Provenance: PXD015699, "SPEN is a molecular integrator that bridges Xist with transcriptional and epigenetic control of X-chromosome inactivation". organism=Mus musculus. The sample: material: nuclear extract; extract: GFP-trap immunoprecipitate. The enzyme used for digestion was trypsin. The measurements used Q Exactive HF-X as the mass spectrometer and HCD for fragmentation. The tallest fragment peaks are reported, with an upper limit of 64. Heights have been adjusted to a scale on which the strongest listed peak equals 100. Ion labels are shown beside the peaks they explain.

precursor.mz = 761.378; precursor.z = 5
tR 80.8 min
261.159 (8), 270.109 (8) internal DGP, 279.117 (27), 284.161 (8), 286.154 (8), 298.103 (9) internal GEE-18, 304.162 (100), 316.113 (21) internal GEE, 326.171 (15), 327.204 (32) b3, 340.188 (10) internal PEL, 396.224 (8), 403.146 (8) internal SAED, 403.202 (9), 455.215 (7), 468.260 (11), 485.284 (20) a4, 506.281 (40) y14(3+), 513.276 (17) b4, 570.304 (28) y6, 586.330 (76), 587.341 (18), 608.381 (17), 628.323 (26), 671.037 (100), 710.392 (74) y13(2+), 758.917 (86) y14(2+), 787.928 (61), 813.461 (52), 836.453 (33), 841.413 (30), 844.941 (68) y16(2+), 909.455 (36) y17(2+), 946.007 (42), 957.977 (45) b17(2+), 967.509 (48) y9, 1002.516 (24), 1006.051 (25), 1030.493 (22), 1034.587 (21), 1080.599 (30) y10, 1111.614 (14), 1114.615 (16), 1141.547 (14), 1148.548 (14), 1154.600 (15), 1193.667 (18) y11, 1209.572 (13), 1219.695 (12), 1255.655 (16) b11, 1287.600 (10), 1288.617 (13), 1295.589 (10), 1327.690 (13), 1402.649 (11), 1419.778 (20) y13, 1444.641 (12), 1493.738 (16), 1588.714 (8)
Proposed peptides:
1. LNVWDLSKIGEEQSAEDAEDGPPELLFIHGGHTAK 90%
Mods: none; Monoisotopic mass: 3801.8486 Da; Backbone bonds with an ion: 12 of 34; Protein's organism: Mus musculus; Order not fixed by the main ion series: L1-V3, D5-E11, E12-D17, D20-G21, P23-E24, F27-H29, G30-K35